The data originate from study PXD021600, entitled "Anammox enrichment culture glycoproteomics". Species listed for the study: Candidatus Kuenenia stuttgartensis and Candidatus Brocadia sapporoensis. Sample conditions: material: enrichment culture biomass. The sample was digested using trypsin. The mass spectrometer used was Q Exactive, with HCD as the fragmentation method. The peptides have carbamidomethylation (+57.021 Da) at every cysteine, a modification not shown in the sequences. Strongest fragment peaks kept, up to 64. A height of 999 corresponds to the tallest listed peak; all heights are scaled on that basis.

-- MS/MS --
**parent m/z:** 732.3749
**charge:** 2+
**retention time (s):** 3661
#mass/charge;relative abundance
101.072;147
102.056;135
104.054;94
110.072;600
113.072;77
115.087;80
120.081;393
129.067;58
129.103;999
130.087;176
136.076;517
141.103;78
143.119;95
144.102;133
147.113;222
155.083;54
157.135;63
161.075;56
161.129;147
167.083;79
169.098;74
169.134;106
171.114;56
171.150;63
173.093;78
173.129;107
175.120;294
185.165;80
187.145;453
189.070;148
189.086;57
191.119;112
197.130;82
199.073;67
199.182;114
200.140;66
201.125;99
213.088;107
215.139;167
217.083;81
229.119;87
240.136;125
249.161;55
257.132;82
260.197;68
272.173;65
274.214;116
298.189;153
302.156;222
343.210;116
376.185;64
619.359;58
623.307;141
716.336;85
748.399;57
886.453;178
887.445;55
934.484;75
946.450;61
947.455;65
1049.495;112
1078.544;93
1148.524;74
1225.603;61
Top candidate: GMIIYGLGMTEHK(+14.02)
Chance of being right: 0.35
Alternative assignments: GMIIYGLGMTE(+14.02)HK (0.15); another sequence or form (0.50)
Observed mass: 1462.735 Da
Assigned peaks, assuming the first: 161.129 y1+; 298.189 y2+; 716.336 y6+; 886.453 y8+; 1049.495 y9+; 189.070 b2+; 302.156 b3+; 748.399 b7+; 143.119 y1-H2O+; 144.102 y1-NH3+; 161.075 a2+; 102.056 imm(E); 104.054 imm(M); 110.072 imm(H); 136.076 imm(Y)